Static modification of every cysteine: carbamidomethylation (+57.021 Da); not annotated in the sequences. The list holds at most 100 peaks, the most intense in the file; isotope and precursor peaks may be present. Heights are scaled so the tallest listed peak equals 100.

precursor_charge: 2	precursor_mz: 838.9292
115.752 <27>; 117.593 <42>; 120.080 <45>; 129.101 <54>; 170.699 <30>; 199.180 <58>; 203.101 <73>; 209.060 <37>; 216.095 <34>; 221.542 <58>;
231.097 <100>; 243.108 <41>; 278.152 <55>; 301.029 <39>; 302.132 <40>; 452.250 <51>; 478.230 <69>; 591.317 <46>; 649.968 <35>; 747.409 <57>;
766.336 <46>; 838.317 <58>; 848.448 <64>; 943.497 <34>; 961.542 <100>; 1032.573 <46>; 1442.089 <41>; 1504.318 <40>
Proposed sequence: TEATNQAITGVLAEMK
Probability: 99%
Theoretical neutral mass: 1675.8451 Da
Protein's organism: Nitrospira moscoviensis
Observed mass: 1675.844 Da
Order not fixed by the main ion series: T1-E2, T4-Q6, G10-V11, A13-E14, M15-K16
Marked peaks: 278.152 y2; 478.230 y4; 591.317 y5; 747.409 y7; 848.448 y8; 961.542 y9; 1032.573 y10; 231.097 b2; 302.132 b3; 129.101 y1-H2O; 203.101 a2; 216.095 int TN; 243.108 int NQ

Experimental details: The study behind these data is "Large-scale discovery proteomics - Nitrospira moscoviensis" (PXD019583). Sample source (organism): Nitrospira moscoviensis. Experimental condition: run type: fraction series; strain: M-1; genome: NZ_CP011801.1; material: cells; medium: NOB mineral salts medium with nitrite; setting: membrane bioreactor, steady state; extract: soluble protein fraction, high pH reversed-phase fractionated; fraction: high pH fraction 4. Cleavage enzyme: trypsin. Acquisition was done on Q Exactive.